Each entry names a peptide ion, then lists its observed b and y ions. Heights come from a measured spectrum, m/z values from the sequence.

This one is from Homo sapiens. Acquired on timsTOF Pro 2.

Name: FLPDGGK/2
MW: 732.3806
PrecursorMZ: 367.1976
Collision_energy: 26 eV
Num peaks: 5
261.156 183 y3
261.160 127 b2
473.235 999 y5
473.239 824 b4
586.320 299 y6

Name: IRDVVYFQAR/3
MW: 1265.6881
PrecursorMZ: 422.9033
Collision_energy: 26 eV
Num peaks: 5
385.219 670 b3
521.283 556 y4
583.356 965 b5
684.346 238 y5
746.420 999 b6

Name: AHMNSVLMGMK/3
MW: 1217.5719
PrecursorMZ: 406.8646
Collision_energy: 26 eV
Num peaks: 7
335.175 875 y3
377.189 480 b7++
454.187 852 b4
466.215 282 y4
541.219 999 b5
579.299 497 y5
640.287 344 b6

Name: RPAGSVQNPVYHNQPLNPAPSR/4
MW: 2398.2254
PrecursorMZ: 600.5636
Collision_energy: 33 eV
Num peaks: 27
284.664 561 b6++
359.204 691 y3
382.220 437 b4
405.714 318 b8++
430.241 273 y4
454.241 472 b9++
469.252 567 b5
503.775 646 b10++
527.294 745 y5
568.320 696 b6
585.307 45 b11++
641.337 999 y6
696.379 457 b7
697.352 542 y12++
710.858 552 b13++
746.886 577 y13++
754.421 209 y7
774.887 706 b14++
795.413 452 y14++
810.422 656 b8
823.413 899 b15++
851.473 348 y8
936.977 462 b17++
979.532 482 y9
1093.575 164 y10
1306.665 179 b12
1420.708 263 b13

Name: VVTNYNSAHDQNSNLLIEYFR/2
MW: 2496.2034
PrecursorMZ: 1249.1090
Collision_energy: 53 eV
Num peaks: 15
485.251 986 y3
614.293 362 y4
691.341 396 b6
727.377 543 y5
778.373 342 b7
840.461 664 y6
849.410 811 b8
953.545 436 y7
986.469 295 b9
1067.588 282 y8
1101.496 999 b10
1154.620 315 y9
1343.597 309 b12
1511.749 416 y12
1657.756 463 b15

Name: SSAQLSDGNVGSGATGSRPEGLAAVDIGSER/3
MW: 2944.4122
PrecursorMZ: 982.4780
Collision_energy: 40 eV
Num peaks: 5
574.283 474 b6
917.469 333 y9
959.443 474 b10
1230.091 676 y26++
1286.634 999 y27++

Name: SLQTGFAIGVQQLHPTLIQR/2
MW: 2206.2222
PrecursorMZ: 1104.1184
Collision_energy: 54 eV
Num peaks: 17
303.178 488 y2
416.262 474 y3
430.230 370 b4
529.346 999 y4
634.320 814 b6
705.357 370 b7
727.446 607 y6
818.441 496 b8
864.505 326 y7
875.462 584 b9
974.531 340 b10
977.589 496 y8
1105.648 674 y9
1230.648 340 b12
1233.706 562 y10
1480.791 207 b14
1502.880 577 y13

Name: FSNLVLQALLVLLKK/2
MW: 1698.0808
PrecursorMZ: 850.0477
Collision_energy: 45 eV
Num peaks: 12
349.151 817 b3
462.235 591 b4
501.376 666 y4
600.444 408 y5
674.387 849 b6
713.528 902 y6
826.612 666 y7
897.650 365 y8
986.567 226 b9
1025.708 462 y9
1138.792 97 y10
1237.861 999 y11

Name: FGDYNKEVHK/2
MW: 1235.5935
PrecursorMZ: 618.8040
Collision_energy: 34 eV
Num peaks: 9
284.172 927 y2
320.124 927 b3
383.240 999 y3
512.283 927 y4
640.378 795 y5
754.421 493 y6
854.368 132 b7
953.436 373 b8
1032.511 698 y8

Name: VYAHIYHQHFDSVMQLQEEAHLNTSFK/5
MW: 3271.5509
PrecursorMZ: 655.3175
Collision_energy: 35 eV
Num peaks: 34
294.181 141 y2
334.176 90 b3
381.213 219 y3
423.727 250 y7++
459.246 212 y8++
471.235 292 b4
506.754 204 b8++
523.767 175 y9++
575.283 276 b9++
584.319 122 b5
588.288 999 y10++
596.304 225 y5
648.817 702 b10++
652.318 395 y11++
706.331 774 b11++
708.859 202 y12++
709.388 402 y6
747.382 95 b6
749.847 677 b12++
772.889 311 y13++
799.381 454 b13++
838.409 280 y14++
846.447 391 y7
864.901 156 b14++
884.441 65 b7
917.484 322 y8
928.930 290 b15++
931.459 97 y16++
1012.500 198 b8
1046.526 143 y9
1175.569 114 y10
1263.595 72 y21++
1303.628 76 y11
1416.712 170 y12

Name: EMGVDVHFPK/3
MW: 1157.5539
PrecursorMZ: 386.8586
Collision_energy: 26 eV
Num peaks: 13
244.166 175 y2
261.090 65 b2
264.650 239 y4++
314.184 209 y5++
391.234 336 y3
421.232 129 y7++
449.743 369 y8++
515.263 145 y9++
528.293 120 y4
627.361 145 y5
742.388 999 y6
841.457 65 y7
898.478 165 y8

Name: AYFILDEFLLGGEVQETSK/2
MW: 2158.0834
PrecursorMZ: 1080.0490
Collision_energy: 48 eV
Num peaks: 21
335.193 582 y3
382.176 463 b3
464.235 596 y4
495.260 337 b4
592.294 999 y5
608.344 635 b5
691.362 509 y6
723.371 258 b6
820.405 258 y7
852.414 331 b7
877.426 437 y8
934.448 529 y9
999.482 370 b8
1047.532 423 y10
1112.566 450 b9
1160.616 390 y11
1225.650 126 b10
1282.672 165 b11
1436.727 146 y13
1551.754 344 y14
1664.838 132 y15